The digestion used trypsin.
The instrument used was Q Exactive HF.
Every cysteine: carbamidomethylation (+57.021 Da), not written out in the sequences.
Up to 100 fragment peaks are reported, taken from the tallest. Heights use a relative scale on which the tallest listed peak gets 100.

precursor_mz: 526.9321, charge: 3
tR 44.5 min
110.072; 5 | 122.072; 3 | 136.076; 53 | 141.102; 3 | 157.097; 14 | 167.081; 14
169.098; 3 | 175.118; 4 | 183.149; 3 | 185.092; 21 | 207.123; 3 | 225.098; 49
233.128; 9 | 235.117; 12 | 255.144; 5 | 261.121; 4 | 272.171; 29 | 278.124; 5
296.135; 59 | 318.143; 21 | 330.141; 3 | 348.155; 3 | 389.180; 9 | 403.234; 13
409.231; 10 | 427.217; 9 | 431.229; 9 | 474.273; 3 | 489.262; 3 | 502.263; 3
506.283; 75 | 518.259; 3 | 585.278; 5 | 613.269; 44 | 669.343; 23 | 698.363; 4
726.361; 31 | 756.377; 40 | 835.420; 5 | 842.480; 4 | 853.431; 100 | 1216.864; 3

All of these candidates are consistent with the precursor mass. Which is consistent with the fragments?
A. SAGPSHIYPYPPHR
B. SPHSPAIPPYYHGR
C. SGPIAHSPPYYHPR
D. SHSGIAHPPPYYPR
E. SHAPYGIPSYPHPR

E = SHAPYGIPSYPHPR.

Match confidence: 99%
Peak annotations:
| m/z | ion |
|---|---|
| 175.118 | y1 |
| 272.171 | y2 |
| 409.231 | y3 |
| 506.283 | y4 |
| 669.343 | y5 |
| 756.377 | y6 |
| 853.431 | y7 |
| 427.217 | y7^2+ |
| 225.098 | b2 |
| 296.135 | b3 |
| 613.269 | b6 |
| 726.361 | b7 |
| 255.144 | y2-17 |
| 489.262 | y4-17 |
| 835.420 | y7-18 |
| 278.124 | b3-18 |
| 585.278 | a6 |
| 698.363 | a7 |
| 141.102 | AP-28 internal |
| 157.097 | PS-28 internal |
| 167.081 | PS-18 internal |
| 169.098 | AP internal |
| 185.092 | PS internal |
| 207.123 | PH-28 internal |
| 233.128 | PY-28 internal |
| 235.117 | PH internal |
| 261.121 | PY internal |
| 318.143 | PYG internal |
| 348.155 | PSY internal |
| 389.180 | APYG internal |
| 431.229 | PYGI internal |
| 110.072 | imm H |
| 136.076 | imm Y |